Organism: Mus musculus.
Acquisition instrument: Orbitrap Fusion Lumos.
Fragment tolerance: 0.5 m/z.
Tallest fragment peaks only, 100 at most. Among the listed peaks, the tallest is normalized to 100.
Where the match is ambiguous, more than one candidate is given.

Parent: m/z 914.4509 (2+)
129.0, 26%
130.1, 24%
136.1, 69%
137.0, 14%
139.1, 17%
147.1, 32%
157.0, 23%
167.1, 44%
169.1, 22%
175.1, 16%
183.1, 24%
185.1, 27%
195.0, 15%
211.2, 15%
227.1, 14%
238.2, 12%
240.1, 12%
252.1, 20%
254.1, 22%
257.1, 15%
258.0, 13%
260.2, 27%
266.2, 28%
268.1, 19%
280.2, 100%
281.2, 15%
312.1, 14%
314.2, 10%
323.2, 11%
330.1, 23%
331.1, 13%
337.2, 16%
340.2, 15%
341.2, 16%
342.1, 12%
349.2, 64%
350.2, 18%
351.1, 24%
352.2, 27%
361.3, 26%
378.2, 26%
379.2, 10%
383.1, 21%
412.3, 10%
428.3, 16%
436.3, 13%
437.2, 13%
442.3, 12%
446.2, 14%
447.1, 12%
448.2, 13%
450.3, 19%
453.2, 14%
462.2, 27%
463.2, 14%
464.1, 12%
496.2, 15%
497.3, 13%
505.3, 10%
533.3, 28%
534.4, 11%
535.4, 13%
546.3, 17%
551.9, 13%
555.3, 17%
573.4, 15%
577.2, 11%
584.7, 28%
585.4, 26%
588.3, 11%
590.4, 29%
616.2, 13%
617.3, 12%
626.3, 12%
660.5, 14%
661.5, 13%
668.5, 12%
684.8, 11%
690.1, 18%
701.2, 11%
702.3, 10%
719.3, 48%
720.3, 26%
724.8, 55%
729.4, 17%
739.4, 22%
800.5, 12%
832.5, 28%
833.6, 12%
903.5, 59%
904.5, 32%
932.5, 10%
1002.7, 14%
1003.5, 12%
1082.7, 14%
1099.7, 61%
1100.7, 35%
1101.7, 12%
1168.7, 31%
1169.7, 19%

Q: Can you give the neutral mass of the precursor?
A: 1826.887 Da, obtained as 2 × (m/z − 1.00728).

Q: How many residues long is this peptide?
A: A total of 16 residues.

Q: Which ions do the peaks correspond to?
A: y1 +K = 147.1, y2 +L = 260.2, y3 +T = 361.3, y4 +T = 462.2, y5 +Q = 590.4, y6 +E = 719.3, y7 +I = 832.5, y8 +A = 903.5, y9 +V = 1002.7, y10 +P = 1099.7, b2 +AL = 185.1, b3 +S(ph) = 352.2, y11-H3PO4 = 1168.7, b2-H2O = 167.1, b3-H3PO4 = 254.1, b4-H3PO4 = 351.1, a2 = 157.0, a6 = 701.2, y6 13C = 720.3, y7 13C = 833.6, y8 13C = 904.5, y10 13C = 1100.7, y11-H3PO4 13C = 1169.7

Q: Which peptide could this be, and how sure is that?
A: ALS(ph)PLS(ph)PVAIEQTTLK (99%)

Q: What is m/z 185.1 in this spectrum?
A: mz=185.1; ion=b2; description=the first 2 residues (AL), charge 1+

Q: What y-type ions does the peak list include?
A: y1, y2, y3, y4, y5, y6, y7, y8, y9 and y10.

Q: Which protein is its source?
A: Zinc finger protein 521 (Znf521, Q6KAS7), residues 603 to 618.

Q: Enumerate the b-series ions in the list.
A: b2 and b3.